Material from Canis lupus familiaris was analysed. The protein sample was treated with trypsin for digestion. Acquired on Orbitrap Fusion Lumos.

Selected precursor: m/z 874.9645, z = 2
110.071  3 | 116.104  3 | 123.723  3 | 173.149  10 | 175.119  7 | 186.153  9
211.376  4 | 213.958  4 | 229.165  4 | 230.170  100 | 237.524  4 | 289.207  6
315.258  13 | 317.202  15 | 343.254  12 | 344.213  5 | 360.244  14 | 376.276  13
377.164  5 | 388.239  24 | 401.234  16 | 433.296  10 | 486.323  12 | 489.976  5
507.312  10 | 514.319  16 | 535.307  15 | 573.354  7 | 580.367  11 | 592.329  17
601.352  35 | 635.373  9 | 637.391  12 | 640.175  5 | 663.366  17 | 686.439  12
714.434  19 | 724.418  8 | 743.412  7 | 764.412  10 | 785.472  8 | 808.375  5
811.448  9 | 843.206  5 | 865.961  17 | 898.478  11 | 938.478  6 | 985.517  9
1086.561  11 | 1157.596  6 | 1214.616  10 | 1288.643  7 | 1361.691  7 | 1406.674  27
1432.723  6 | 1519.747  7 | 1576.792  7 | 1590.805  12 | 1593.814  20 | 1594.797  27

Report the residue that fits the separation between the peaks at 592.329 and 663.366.
For a gap of 71.037, the match is alanine (A), with residue mass 71.037.

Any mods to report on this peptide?
Yes: a TMT 6/10/11-plex tag on the N-terminus and a TMT 6/10/11-plex tag on K14.

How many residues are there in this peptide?
It has 14 residues.

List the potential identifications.
* [TMT6plex]-SAFGATSSSSGFGK[TMT6plex]	confident

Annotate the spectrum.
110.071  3 [unassigned] | 116.104  3 [unassigned] | 123.723  3 [unassigned] | 173.149  10 [unassigned] | 175.119  7 [unassigned] | 186.153  9 [unassigned]
211.376  4 [unassigned] | 213.958  4 [unassigned] | 229.165  4 [unassigned] | 230.170  100 [cleaved tag] | 237.524  4 [unassigned] | 289.207  6 [a1]
315.258  13 [unassigned] | 317.202  15 [b1] | 343.254  12 [unassigned] | 344.213  5 [unassigned] | 360.244  14 [a2] | 376.276  13 [y1]
377.164  5 [unassigned] | 388.239  24 [b2] | 401.234  16 [unassigned] | 433.296  10 [y2] | 486.323  12 [unassigned] | 489.976  5 [unassigned]
507.312  10 [a3] | 514.319  16 [unassigned] | 535.307  15 [b3] | 573.354  7 [unassigned] | 580.367  11 [y3] | 592.329  17 [b4]
601.352  35 [unassigned] | 635.373  9 [a5] | 637.391  12 [y4] | 640.175  5 [unassigned] | 663.366  17 [b5] | 686.439  12 [unassigned]
714.434  19 [unassigned] | 724.418  8 [y5] | 743.412  7 [unassigned] | 764.412  10 [b6] | 785.472  8 [unassigned] | 808.375  5 [unassigned]
811.448  9 [y6] | 843.206  5 [unassigned] | 865.961  17 [parent-H2O 2+] | 898.478  11 [y7] | 938.478  6 [b8] | 985.517  9 [y8]
1086.561  11 [y9] | 1157.596  6 [y10] | 1214.616  10 [y11] | 1288.643  7 [unassigned] | 1361.691  7 [y12] | 1406.674  27 [unassigned]
1432.723  6 [y13] | 1519.747  7 [unassigned] | 1576.792  7 [unassigned] | 1590.805  12 [unassigned] | 1593.814  20 [unassigned] | 1594.797  27 [unassigned]

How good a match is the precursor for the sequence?
The mass error is -0.1 ppm, as the calculated m/z is 874.9646.

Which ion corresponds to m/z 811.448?
Identity of m/z 811.448: y6 - the last 6 residues (SSGFGK), charge 1+.

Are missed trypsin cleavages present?
The peptide contains none.